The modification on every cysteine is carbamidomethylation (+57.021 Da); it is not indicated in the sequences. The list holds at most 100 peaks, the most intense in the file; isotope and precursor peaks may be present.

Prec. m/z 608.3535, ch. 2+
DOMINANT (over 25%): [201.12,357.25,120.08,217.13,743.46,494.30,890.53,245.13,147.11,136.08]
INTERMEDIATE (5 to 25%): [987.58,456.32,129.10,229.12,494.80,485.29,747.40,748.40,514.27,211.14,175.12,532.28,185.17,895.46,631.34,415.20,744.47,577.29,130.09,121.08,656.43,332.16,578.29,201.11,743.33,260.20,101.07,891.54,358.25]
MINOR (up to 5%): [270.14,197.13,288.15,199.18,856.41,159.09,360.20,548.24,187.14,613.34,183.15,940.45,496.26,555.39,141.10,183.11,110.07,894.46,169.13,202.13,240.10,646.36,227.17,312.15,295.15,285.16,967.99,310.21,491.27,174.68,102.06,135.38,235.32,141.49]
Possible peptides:
#1 DLPFSTVVPLK (confidence 99%)
Calculated mass: 1214.6911 Da
Mass error: +1.1 ppm
Matched intensity: 77%
Bond coverage: 9 of 10
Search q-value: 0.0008
Protein match: Beta-2-glycoprotein 1 (APOH, P02749)
Neutral mass: 1214.692 Da
Specificity: one end was not made by the enzyme
Stretches of unproven order: D1-L2
Peak labels: 120.08 is imm. F | 121.08 is imm. F 13C | 129.10 is y(1)-H2O | 130.09 is y(1)-NH3 | 147.11 is y(1) | 169.13 is VP-CO internal | 183.15 is LP-CO internal | 197.13 is VP internal | 201.12 is a(2) | 202.13 is a(2) 13C | 211.14 is LP internal | 217.13 is PF-CO internal | 229.12 is b(2) | 245.13 is PF internal | 260.20 is y(2) | 270.14 is STV-H2O internal | 288.15 is STV internal | 332.16 is PFS internal | 357.25 is y(3) | 358.25 is y(3) 13C | 456.32 is y(4) | 485.29 is y(9)-H2O++ | 494.30 is y(9)++ | 494.80 is y(9)++ 13C | 532.28 is PFSTV internal | 555.39 is y(5) | 631.34 is PFSTVV internal | 656.43 is y(6) | 743.46 is y(7) | 744.47 is y(7) 13C | 890.53 is y(8) | 891.54 is y(8) 13C | 987.58 is y(9)

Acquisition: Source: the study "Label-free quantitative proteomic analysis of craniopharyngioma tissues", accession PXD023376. The analysed material came from Homo sapiens. Digestion enzyme: trypsin. MS instrument: Q Exactive Plus | fragmentation: HCD.